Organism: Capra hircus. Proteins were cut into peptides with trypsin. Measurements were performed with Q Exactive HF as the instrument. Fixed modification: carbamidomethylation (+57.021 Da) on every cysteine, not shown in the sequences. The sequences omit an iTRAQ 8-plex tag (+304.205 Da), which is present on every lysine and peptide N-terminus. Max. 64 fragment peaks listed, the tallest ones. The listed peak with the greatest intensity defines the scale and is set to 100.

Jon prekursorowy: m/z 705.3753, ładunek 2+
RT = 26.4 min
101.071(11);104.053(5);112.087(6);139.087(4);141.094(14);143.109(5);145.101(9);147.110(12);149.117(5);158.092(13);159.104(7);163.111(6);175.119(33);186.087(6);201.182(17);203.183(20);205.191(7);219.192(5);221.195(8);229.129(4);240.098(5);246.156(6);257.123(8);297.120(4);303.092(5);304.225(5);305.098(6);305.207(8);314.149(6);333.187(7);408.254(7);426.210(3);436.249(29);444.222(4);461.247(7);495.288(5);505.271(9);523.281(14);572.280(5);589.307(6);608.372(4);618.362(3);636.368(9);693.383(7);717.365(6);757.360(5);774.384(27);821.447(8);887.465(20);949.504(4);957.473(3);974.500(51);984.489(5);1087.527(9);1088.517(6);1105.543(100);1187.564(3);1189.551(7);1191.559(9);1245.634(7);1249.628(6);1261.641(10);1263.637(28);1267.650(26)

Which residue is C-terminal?
R, arginine.

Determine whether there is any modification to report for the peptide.
None.

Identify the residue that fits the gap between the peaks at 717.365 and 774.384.
The observed gap, 57.019, agrees with the residue mass of glycine (G), 57.021.

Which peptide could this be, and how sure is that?
MSLGQQQSAR
Conf.: high

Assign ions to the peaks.
101.071 is imm Q, 104.053 is imm M, 112.087 is imm R-NH3, 158.092 is y1-NH3, 175.119 is y1, 186.087 is internal-GQ, 229.129 is y2-NH3, 246.156 is y2, 257.123 is internal-QQ, 333.187 is y3, 408.254 is a1, 436.249 is b1, 444.222 is y4-NH3, 461.247 is y4, 495.288 is a2, 505.271 is b2-H2O, 523.281 is b2, 572.280 is y5-NH3, 589.307 is y5, 608.372 is a3, 618.362 is b3-H2O, 636.368 is b3, 693.383 is b4, 717.365 is y6, 757.360 is y7-NH3, 774.384 is y7, 821.447 is b5, 887.465 is y8, 949.504 is b6, 957.473 is y9-NH3, 974.500 is y9

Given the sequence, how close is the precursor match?
From the calculated m/z, 705.3773, an error of -2.8 ppm follows.